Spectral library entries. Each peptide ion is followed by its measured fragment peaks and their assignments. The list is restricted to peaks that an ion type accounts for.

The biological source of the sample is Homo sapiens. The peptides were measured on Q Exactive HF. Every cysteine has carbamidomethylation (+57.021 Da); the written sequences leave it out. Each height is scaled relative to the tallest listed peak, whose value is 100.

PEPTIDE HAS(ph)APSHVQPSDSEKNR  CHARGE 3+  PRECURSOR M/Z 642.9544
101.071   6% immonium Q, 102.055   8% immonium E, 110.072   62% immonium H, 175.119   11% y1, 181.108   13% a2
209.103   29% b2, 226.118   5% QP internal, 240.134   7% EK-H2O internal, 258.145   8% EK internal, 335.656   14% b7-H3PO4 2+
349.163   9% b4-H3PO4, 375.639   15% b7-H2O 2+, 384.645   50% b7 2+, 385.191   7% b8-H3PO4 2+, 417.256   5% y3
434.180   14% b8 2+, 449.219   14% b9-H3PO4 2+, 466.725   15% y8 2+, 498.209   17% b9 2+, 521.749   10% y9-H2O 2+
522.246   13% y9-NH3 2+, 533.247   7% b6-H3PO4, 610.296   7% parent-H3PO4 3+, 610.626   10% parent-H3PO4 3+ 13C, 613.212   5% b6-H2O
616.302   4% y5-NH3, 633.333   20% y5, 670.307   10% b7-H3PO4, 740.857   5% y13 2+, 748.358   7% y6
768.281   7% b7, 769.373   7% b8-H3PO4, 776.377   4% y14 2+, 810.892   6% y15-H3PO4 2+, 835.392   9% y7
846.411   10% y16-H3PO4 2+, 897.435   5% b9-H3PO4, 914.431   4% y8-H2O, 932.444   100% y8, 1042.489   4% y9-H2O
1043.479   16% y9-NH3, 1060.503   17% y9, 1159.571   8% y10
Match probability: 98%